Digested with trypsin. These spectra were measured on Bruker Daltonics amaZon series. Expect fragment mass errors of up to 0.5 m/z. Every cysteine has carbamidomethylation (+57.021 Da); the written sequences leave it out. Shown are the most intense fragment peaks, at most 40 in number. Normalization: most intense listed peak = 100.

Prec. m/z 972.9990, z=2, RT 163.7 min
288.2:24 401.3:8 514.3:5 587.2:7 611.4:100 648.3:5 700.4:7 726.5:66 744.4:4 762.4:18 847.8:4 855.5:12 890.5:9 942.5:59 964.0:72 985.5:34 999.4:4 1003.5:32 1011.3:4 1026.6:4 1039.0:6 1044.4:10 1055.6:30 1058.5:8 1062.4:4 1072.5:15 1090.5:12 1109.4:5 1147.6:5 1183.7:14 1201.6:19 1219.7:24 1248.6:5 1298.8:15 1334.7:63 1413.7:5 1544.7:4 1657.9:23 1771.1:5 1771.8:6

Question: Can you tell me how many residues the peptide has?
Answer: It has 17 residues.

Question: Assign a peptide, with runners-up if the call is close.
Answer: LGTFLDDQISEDPLIIR
Assignment confidence: 99%

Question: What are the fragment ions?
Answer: 288.2 = y2, 401.3 = y3, 611.4 = y5, 726.5 = y6, 744.4 = b7-H2O, 762.4 = b7, 855.5 = y7, 890.5 = b8, 942.5 = y8, 964.0 = precursor-H2O^2, 985.5 = b9-H2O, 1003.5 = b9, 1055.6 = y9, 1072.5 = b10-H2O, 1090.5 = b10, 1183.7 = y10, 1201.6 = b11-H2O, 1219.7 = b11, 1298.8 = y11, 1334.7 = b12, 1544.7 = b14, 1657.9 = b15, 1771.1 = b16

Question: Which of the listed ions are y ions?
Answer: y2, y3, y5, y6, y7, y8, y9, y10 and y11.

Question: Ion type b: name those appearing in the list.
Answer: b7, b8, b9, b10, b11, b12, b14, b15 and b16.

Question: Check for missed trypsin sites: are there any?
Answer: Count: 0.

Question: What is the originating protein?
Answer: Cupin 2 conserved barrel domain protein (dsmv_1310, S7V9D0), residues 61 to 77.